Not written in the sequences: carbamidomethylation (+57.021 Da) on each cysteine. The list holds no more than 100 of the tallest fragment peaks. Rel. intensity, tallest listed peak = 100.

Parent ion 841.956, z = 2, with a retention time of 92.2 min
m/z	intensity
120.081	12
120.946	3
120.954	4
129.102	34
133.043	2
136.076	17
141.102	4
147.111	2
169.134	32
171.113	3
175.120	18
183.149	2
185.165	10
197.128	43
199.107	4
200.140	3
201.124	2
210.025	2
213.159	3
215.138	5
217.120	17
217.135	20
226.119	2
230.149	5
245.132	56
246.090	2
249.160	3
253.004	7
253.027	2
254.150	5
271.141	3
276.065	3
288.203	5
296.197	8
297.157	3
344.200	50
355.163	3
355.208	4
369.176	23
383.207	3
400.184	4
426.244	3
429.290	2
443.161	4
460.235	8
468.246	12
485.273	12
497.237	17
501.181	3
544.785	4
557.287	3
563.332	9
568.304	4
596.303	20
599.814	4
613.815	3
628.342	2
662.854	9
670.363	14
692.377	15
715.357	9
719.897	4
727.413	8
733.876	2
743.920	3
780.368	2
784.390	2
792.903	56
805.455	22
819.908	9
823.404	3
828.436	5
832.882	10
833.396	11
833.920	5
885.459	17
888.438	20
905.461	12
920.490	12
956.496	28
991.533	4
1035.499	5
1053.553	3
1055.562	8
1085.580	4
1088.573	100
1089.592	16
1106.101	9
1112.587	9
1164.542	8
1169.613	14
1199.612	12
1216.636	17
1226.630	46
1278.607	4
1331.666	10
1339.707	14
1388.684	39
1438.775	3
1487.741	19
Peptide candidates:
* MLVIGGGVAGLSAMAHAK | 0.99
Mods: none | Explained intensity: 31% | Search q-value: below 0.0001 | Order taken from the database: M1-L2, S12-A13, H16-A17
Annotated peaks:
| m/z | ion |
|---|---|
| 245.132 | b2 |
| 344.200 | b3 |
| 1226.630 | y14 |
| 129.102 | y1-H2O |
| 956.496 | y10 |
| 217.135 | a2 |
| 885.459 | y9 |
| 1339.707 | y15 |
| 670.363 | y15 2+ |
| 1169.613 | y13 |
| 715.357 | y7 |
| 1112.587 | y12 |
| 1055.562 | y11 |
| 727.413 | b8 |
| 828.436 | y8 |
| 355.208 | y3 |
| 719.897 | y16 2+ |
| 200.140 | y2-H2O |
| 557.287 | y5 |
| 426.244 | y4 |
| 613.815 | y14 2+ |
| 1438.775 | y16 |
| 271.141 | internal GGGV |
| 147.111 | y1 |
| 628.342 | b7 |
| 201.124 | y2-NH3 |
Looks chimeric with: VPVGDQPADIEFQIR [z=2] - y1 175.120, b2 197.128, y2 288.203, b3 296.197, b5 468.246, y4 563.332, b6 596.303, y6 805.455, y9 1088.573, y10 1216.636, y12 1388.684, y13 1487.741

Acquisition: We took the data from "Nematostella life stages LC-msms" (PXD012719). This one is from Nematostella vectensis. The protein sample was treated with trypsin for digestion. Measured on Q Exactive (HCD).